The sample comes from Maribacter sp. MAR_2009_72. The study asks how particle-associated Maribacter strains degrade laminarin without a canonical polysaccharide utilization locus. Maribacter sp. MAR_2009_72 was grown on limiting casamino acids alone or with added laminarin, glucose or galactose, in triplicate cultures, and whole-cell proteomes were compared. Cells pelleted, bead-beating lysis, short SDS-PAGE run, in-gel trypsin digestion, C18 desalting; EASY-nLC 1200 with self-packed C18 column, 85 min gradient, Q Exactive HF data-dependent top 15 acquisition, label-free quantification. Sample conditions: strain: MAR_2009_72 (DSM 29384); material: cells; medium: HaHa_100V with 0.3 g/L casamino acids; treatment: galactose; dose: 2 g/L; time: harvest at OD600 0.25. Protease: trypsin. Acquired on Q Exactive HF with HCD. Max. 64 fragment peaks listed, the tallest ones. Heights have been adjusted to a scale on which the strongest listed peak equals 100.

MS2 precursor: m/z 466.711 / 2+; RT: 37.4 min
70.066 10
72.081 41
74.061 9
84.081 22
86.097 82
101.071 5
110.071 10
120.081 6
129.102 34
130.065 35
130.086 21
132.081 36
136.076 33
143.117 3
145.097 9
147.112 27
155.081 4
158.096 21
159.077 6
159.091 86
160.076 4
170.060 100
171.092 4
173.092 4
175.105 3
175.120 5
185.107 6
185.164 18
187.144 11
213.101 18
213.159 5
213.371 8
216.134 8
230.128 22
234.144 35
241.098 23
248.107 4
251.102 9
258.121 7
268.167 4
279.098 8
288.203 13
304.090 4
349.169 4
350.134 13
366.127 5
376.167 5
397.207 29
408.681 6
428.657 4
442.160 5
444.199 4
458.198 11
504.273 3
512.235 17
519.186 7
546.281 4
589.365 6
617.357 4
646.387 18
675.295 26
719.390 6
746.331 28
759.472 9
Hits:
* WAYDYSK (prob. 0.99)
Formula: C45H57N9O13
Calculated monoisotopic mass: 931.4076 Da
Explained intensity: 42%
Backbone bonds with an ion: 6 of 6
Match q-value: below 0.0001
Precursor neutral mass: 931.407 Da
Residues whose order the peaks leave open: none
Identified fragments: 159.091: imm W; 234.144: y2; 129.102: y1-H2O; 136.076: imm Y; 397.207: y3; 746.331: y6; 147.112: y1; 675.295: y5; 230.128: a2; 84.081: imm K-NH3; 130.086: y1-NH3; 512.235: y4; 350.134: int AYD; 458.198: p-NH3²⁺; 216.134: y2-H2O; 258.121: b2; 442.160: int YDY; 366.127: int DYS; 248.107: y4-NH3²⁺